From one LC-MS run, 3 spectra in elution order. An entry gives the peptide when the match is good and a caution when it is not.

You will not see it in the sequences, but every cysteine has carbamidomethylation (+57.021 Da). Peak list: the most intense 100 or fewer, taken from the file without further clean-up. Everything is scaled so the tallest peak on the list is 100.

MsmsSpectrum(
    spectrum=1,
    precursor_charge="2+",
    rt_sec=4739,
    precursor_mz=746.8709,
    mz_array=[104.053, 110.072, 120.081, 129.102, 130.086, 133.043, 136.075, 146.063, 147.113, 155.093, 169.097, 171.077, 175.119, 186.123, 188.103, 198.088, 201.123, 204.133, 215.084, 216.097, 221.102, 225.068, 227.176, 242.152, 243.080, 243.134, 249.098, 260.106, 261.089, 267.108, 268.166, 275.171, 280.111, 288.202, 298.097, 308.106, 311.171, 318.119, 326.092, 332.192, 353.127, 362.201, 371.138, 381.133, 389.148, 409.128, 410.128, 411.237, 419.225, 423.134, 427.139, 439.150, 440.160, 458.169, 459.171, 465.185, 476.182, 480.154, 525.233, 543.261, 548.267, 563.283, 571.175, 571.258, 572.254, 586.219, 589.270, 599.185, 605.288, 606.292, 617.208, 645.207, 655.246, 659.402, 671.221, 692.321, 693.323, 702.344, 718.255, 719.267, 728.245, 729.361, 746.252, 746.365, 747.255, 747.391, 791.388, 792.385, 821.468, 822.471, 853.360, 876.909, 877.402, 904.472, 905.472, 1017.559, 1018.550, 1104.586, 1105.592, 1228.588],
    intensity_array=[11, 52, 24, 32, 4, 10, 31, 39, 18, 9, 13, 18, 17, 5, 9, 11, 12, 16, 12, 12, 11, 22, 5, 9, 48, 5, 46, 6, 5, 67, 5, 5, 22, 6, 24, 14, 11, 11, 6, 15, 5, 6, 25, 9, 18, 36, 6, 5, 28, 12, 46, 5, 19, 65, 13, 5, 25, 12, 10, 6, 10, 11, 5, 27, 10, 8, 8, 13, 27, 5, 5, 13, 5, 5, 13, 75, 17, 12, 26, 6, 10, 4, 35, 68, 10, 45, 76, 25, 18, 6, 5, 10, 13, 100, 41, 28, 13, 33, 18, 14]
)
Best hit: (+26)-M(ox)SQSIIVSGESGAGK
Reliability: 0.85
Backbone bonds with an ion: 13 of 14
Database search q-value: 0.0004
Protein: Unconventional myosin-VI (Myo6, Q64331)
Stretches of unproven order: M1-S2
Assignments:
  104.053 imm M
  129.102 y1-H2O
  130.086 y1-NH3
  146.063 a1
  147.113 y1
  186.123 y2-H2O
  188.103 internal-SQ-CO
  198.088 internal-SQ-H2O
  201.123 internal-SI
  204.133 y2
  216.097 internal-SQ
  227.176 internal-II
  243.080 b2-H2O
  261.089 b2
  275.171 y3
  332.192 y4
  371.138 b3-H2O
  389.148 b3
  419.225 y5
  458.169 b4-H2O
  459.171 b4-H2O 13C
  476.182 b4
  548.267 y6
  571.258 b5-H2O
  589.270 b5
  605.288 y7
  606.292 y7 13C
  692.321 y8
  693.323 y8 13C
  702.344 b6
  791.388 y9
  792.385 y9 13C
  904.472 y10
  905.472 y10 13C
  1017.559 y11
  1104.586 y12
  1105.592 y12 13C

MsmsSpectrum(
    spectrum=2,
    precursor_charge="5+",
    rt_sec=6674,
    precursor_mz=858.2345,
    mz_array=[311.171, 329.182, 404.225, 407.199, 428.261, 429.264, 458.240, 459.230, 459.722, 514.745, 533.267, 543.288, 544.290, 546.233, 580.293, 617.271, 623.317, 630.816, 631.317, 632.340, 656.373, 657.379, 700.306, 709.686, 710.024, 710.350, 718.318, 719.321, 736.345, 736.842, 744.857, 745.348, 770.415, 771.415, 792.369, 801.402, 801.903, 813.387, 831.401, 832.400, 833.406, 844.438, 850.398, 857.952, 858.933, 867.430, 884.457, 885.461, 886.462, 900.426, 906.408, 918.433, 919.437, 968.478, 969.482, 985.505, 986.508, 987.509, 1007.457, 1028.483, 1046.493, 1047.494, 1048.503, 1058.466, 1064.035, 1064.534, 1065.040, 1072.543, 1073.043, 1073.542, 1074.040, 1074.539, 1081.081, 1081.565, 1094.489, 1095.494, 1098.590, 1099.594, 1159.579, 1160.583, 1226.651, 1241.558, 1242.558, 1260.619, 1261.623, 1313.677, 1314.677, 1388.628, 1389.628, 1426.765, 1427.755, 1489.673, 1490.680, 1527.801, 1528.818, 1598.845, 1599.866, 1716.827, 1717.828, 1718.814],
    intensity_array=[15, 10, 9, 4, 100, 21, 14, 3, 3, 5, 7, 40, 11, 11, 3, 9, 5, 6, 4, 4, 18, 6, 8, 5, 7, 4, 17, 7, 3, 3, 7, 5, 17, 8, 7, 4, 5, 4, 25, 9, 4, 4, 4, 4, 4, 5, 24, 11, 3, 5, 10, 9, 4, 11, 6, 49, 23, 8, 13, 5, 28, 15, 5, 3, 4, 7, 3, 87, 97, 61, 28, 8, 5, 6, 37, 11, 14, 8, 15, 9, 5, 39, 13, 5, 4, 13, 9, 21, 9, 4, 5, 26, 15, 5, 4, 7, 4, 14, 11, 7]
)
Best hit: VMLGETNPADSKPGTIRGDFCIQVGRNIIHGSDSVESAEK at M+2
Reliability: 0.50
Assignments:
  329.182 y3-H2O
  546.233 y5-NH3
  745.348 b7
  884.457 b17^2
  1028.483 b10
  1241.558 y12-NH3
  1242.558 y12-NH3 13C

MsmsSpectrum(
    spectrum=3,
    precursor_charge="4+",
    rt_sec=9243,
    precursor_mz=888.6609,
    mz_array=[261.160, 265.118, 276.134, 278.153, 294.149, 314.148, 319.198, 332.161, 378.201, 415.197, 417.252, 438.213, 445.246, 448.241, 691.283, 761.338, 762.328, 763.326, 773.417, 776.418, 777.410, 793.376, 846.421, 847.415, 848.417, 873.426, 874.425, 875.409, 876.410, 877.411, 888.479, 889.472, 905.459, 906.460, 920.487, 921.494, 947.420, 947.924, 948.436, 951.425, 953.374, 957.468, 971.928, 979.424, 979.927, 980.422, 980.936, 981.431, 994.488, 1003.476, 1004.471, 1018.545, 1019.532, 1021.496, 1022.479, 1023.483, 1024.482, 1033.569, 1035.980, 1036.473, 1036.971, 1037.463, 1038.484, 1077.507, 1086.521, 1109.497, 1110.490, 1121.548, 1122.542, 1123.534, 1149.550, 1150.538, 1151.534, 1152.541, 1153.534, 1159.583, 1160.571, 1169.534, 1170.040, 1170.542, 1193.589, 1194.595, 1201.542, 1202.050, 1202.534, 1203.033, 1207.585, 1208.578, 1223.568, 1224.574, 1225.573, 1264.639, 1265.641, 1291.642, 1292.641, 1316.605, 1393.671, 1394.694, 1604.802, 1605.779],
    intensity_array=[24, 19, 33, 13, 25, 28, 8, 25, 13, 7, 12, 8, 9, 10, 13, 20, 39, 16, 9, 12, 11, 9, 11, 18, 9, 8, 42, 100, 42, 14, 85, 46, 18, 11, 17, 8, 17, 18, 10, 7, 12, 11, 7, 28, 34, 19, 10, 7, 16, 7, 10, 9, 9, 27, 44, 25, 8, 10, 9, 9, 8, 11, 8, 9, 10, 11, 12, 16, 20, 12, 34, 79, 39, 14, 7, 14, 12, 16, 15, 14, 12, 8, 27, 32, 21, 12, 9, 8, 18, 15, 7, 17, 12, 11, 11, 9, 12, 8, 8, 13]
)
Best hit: FRCPEALFQ(deam)PSFLGMESCGIHETTFNSIM(ox)K
Reliability: 0.40
Next best: FRCPEALFQPSFLGMESCGIHETTFNSIM(ox)K at M+1 - 0.10
Assignments under the best match:
  294.149 y2
  314.148 internal-PSF-H2O
  332.161 internal-PSF
  445.246 internal-PSFL
  761.338 b6
  874.425 b7
  947.420 b16-H2O^2
  947.924 b16-H2O^2 13C
  957.468 y8
  979.424 y17^2
  979.927 y17^2 13C
  980.422 y17^2 13C2
  1003.476 b8-H2O
  1004.471 b8-NH3
  1021.496 b8
  1035.980 y18^2
  1036.473 y18^2 13C
  1036.971 y18^2 13C2
  1077.507 y19-CH4SO^2
  1086.521 y9
  1109.497 y19^2
  1122.542 a9
  1150.538 b9
  1151.534 b9 13C
  1152.541 b9 13C2
  1201.542 y21^2
  1202.050 y21^2 13C
  1223.568 y10
  1224.574 y10 13C
  1225.573 y10 13C2
  1316.605 b11-H2O
  1393.671 y12

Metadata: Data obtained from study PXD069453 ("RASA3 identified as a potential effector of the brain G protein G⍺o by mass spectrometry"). Sample source (organism): Mus musculus. The sample: material: whole brain lysate immunoprecipitate; treatment: anti-Gαo IP, GDP; dose: 100 µM nucleotide; extract: gel plug in-gel tryptic digest. enzyme=trypsin. The instrument in this experiment was Q Exactive Plus.